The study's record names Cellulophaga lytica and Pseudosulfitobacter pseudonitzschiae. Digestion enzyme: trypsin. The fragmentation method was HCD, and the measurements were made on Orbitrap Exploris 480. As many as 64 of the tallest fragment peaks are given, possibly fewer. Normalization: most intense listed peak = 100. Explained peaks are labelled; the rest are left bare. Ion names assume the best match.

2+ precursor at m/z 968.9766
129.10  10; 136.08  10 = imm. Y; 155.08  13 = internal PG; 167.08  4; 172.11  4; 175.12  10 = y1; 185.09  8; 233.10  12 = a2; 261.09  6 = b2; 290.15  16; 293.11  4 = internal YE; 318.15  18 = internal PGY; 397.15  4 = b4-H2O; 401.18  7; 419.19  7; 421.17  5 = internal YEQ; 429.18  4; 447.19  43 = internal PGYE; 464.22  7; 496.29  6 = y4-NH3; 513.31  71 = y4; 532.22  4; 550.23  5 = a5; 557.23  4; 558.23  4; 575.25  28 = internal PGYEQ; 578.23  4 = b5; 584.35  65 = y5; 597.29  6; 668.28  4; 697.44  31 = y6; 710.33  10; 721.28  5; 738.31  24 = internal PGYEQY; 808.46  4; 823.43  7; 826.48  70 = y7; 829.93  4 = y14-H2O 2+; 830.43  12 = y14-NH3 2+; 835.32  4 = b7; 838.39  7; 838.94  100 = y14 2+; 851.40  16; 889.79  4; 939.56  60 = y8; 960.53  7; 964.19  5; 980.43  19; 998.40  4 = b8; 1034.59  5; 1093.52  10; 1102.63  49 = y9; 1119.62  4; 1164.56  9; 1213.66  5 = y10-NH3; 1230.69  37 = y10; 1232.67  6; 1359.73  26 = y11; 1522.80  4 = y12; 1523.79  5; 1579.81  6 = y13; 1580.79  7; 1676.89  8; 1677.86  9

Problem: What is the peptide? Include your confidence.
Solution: EMPGYEQYIEIAPQIR - 0.99

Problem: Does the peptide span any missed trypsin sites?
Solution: The peptide contains none.

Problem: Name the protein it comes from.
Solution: Dipeptidyl-peptidase IV (Celly_3275, F0RF75, Cellulophaga lytica), residues 28 to 43.